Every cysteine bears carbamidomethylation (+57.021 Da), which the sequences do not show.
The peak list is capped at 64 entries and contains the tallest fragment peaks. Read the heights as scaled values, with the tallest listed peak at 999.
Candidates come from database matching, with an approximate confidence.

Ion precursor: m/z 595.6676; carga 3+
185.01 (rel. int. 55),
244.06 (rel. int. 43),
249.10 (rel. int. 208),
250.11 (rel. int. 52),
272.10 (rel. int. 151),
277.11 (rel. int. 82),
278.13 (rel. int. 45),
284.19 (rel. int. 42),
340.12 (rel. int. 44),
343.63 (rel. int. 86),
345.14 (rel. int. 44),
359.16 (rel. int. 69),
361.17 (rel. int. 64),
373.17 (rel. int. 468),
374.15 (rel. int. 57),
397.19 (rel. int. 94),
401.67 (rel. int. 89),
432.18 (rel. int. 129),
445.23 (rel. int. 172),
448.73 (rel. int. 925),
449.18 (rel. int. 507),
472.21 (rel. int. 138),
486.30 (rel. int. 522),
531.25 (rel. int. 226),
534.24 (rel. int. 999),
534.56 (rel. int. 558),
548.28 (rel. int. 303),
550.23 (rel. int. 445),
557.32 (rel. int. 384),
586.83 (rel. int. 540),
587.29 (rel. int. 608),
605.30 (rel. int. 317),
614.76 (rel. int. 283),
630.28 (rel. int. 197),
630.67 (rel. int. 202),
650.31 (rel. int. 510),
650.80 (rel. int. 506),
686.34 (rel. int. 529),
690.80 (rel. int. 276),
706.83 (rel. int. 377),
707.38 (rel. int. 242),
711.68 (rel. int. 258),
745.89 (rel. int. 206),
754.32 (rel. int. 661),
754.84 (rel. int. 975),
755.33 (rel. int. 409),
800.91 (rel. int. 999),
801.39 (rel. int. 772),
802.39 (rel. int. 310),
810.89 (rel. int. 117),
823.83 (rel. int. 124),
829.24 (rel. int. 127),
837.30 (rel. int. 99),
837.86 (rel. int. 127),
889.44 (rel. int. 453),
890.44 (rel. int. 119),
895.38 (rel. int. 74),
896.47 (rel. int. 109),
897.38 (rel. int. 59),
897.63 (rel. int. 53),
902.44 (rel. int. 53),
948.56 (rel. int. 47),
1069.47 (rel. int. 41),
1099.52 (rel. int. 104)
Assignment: AIPLHEVEPIEAITPR [90%]
PTMs: none; Monoisotopic mass: 1783.9832 Da; Error: -1.3 ppm; Explained intensity: 44%; Cleavages seen: 7 of 15; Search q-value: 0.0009; Observed mass: 1783.981 Da
Peak assignments: 272.10 (y2); 373.17 (y3); 486.30 (y4); 557.32 (y5); 686.34 (y6); 343.63 (y6²⁺); 896.47 (y8); 448.73 (y8²⁺); 800.91 (y14²⁺); 534.24 (y14³⁺); 185.01 (b2); 889.44 (b8); 445.23 (b8²⁺); 1099.52 (b10); 550.23 (b10²⁺); 614.76 (b11²⁺); 650.31 (b12²⁺); 706.83 (b13²⁺); 374.15 (y3 M+1); 890.44 (b8 M+1); 897.38 (y8 M+1)

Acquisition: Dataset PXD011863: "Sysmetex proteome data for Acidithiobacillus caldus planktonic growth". Sample: Acidithiobacillus caldus. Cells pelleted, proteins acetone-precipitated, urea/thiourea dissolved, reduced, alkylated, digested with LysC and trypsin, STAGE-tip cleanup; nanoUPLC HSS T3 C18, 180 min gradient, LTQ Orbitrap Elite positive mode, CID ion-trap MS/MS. Conditions of this sample: material: planktonic cells. Protease for the digest: trypsin. Instrument: LTQ Orbitrap Elite. Low-resolution MS/MS; allow 0.5 m/z on fragment masses.